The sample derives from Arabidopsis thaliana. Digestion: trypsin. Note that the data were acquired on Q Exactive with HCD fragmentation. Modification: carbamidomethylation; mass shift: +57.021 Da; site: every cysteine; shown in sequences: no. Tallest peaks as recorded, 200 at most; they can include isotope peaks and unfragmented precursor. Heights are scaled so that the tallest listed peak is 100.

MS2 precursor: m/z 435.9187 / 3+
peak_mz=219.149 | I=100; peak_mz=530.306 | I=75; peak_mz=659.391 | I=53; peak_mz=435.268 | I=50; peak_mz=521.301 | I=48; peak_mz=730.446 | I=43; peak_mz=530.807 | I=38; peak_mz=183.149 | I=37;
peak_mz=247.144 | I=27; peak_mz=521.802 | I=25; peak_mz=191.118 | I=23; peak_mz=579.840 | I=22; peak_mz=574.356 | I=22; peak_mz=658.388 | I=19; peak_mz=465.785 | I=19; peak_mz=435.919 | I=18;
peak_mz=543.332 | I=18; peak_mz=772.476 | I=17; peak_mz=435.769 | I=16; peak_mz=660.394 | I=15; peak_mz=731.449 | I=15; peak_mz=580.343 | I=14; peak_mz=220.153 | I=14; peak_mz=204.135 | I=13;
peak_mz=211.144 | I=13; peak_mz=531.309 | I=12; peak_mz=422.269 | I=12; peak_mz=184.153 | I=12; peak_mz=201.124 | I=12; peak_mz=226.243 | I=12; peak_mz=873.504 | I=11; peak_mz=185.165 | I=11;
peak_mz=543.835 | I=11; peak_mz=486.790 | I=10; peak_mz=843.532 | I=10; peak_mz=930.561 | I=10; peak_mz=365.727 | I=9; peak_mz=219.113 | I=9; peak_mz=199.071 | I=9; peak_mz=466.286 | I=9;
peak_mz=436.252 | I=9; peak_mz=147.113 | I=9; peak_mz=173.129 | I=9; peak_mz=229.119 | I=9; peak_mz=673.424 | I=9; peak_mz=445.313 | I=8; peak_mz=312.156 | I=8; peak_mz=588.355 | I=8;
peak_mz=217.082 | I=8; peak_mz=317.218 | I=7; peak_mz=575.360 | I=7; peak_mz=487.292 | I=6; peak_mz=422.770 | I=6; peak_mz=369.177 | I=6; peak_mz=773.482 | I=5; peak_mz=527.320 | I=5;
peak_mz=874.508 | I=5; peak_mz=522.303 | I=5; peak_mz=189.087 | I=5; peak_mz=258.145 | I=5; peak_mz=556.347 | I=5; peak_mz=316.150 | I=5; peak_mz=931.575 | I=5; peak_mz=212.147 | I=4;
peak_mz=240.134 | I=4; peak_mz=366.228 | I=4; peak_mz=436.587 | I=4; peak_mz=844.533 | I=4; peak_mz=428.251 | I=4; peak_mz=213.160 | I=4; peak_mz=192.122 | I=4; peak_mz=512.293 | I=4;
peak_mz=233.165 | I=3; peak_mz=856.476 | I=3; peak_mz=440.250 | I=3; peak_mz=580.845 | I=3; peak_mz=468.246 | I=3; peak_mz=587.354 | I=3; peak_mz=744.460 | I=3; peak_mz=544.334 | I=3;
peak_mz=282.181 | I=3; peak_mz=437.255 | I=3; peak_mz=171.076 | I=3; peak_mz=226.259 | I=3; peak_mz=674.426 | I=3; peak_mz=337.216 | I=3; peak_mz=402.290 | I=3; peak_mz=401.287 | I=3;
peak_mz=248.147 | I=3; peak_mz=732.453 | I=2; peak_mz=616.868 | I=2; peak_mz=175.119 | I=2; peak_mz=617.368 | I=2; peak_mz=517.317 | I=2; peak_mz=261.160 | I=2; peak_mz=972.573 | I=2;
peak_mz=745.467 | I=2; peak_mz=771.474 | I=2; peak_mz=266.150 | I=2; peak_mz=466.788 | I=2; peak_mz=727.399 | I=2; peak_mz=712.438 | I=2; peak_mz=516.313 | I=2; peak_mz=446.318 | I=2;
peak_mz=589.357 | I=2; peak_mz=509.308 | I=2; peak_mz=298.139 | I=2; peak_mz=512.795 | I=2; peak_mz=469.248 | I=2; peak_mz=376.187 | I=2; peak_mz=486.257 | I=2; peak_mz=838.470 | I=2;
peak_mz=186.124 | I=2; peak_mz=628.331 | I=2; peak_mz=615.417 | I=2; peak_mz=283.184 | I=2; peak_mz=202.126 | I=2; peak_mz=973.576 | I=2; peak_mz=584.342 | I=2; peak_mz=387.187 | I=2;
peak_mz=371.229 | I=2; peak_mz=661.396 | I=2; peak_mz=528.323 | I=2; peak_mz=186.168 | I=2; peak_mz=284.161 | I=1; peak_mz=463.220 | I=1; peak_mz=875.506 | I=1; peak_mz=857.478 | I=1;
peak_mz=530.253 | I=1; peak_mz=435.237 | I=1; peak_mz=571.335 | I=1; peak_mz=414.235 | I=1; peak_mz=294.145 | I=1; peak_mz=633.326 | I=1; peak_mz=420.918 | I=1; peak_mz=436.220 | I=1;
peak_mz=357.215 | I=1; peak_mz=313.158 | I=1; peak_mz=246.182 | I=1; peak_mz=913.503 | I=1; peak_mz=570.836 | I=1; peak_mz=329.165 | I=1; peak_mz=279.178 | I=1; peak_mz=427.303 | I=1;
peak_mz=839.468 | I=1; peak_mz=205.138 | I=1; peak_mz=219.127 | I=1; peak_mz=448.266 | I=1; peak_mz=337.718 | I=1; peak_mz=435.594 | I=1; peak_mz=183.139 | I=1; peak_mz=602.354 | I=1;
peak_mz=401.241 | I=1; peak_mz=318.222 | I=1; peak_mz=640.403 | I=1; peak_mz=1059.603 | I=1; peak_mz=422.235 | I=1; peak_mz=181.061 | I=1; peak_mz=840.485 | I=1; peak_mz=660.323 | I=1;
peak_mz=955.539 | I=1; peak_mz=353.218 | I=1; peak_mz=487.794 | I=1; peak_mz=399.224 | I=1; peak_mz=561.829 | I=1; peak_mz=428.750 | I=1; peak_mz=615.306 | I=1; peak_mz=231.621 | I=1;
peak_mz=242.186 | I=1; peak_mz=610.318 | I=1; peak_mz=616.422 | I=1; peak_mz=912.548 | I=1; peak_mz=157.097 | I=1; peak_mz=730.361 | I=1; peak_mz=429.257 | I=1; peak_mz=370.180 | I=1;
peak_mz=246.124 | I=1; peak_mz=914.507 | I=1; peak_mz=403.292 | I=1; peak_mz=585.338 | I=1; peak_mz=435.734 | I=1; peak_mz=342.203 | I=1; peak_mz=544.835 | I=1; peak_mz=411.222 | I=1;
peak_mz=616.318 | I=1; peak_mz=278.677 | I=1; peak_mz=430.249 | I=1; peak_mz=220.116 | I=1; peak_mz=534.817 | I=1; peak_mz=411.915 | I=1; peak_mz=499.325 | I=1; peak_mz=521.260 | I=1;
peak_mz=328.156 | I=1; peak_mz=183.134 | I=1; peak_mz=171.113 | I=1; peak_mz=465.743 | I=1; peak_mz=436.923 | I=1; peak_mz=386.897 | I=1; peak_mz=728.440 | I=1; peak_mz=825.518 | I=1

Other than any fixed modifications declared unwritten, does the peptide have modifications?
No, nothing to report.

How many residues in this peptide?
It contains 12 residues.

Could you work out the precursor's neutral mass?
1304.734 Da [(m/z − 1.00728) × 3].

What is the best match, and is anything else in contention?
{"FVESLGVEKIGK": "99%"}

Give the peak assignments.
219.149: a2+, 530.306: y10++, 521.301: y10-H2O++, 730.446: y7+, 530.807: y10++ 13C, 247.144: b2+, 521.802: y10-H2O++ 13C, 579.840: y11++, 574.356: y5+, 465.785: y9++, 435.919: precursor+++, 731.449: y7+ 13C, 580.343: y11++ 13C, 220.153: a2+ 13C, 204.135: y2+, 531.309: y10++ 13C2, 422.269: y8++, 201.124: int(SL), 843.532: y8+, 930.561: y9+, 365.727: y7++, 199.071: int(ES-H2O), 466.286: y9++ 13C, 436.252: precursor+++ 13C, 147.113: y1+, 173.129: int(SL-CO), 229.119: int(VE), 673.424: y6+, 445.313: y4+, 217.082: int(ES), 317.218: y3+, 575.360: y5+ 13C, 422.770: y8++ 13C, 522.303: y10-H2O++ 13C2, 189.087: int(ES-CO), 258.145: int(EK), 556.347: y5-H2O+, 316.150: int(VES), 240.134: int(EK-H2O), 366.228: y7++ 13C, 436.587: precursor+++ 13C2, 844.533: y8+ 13C, 428.251: int(EKIG), 580.845: y11++ 13C2, 674.426: y6+ 13C, 337.216: y6++, 248.147: b2+ 13C, 732.453: y7+ 13C2, 466.788: y9++ 13C2, 712.438: y7-H2O+, 446.318: y4+ 13C, 298.139: int(VES-H2O), 376.187: b3+, 186.124: y2-H2O+, 202.126: int(SL) 13C, 387.187: int(ESLG), 371.229: int(EKI), 463.220: b4+, 571.335: y11-H2O++ 13C, 414.235: int(GVEK), 633.326: b6+, 357.215: y7-NH3++, 570.836: y11-H2O++, 427.303: y4-H2O+, 205.138: y2+ 13C, 337.718: y6++ 13C, 318.222: y3+ 13C, 1059.603: y10+, 353.218: int(EKI-H2O), 399.224: int(LGVE), 242.186: int(KI), 912.548: y9-H2O+, 157.097: int(GV), 429.257: int(EKIG) 13C, 278.677: y5-H2O++, 171.113: int(LG), 436.923: precursor+++ 13C3, 386.897: y11+++, 825.518: y8-H2O+